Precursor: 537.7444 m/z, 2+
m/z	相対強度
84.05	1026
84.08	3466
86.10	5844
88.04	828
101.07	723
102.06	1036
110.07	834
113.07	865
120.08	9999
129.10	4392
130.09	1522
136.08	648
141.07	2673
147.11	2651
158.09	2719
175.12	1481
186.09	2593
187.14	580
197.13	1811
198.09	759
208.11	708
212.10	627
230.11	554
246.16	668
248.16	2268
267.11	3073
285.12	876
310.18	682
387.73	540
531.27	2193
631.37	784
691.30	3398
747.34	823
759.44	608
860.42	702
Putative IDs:
1) [+26.0157]-GGGSVC[+57.0215]PVC[+57.0215]R (prob. 85%)
2) other (prob. 15%)
Modifications: an acetaldehyde adduct on the N-terminus, carbamidomethylation on C6 and carbamidomethylation on C9
Explained intensity: 29%
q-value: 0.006
From protein: E3 ubiquitin-protein ligase TRIM21 (TRIM21, P19474)
Precursor neutral mass: 1073.474 Da
Fragment ions: {"84.05": "b1", "113.07": "a2", "141.07": "b2", "158.09": "y1-NH3", "175.12": "y1", "198.09": "b3", "267.11": "b4-H2O", "285.12": "b4", "531.27": "y4", "691.30": "y5"}

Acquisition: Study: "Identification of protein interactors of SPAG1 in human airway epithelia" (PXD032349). The sample was sourced from Homo sapiens. The digesting enzyme was trypsin. Spectra were acquired by HCD fragmentation; the instrument was Q Exactive HF.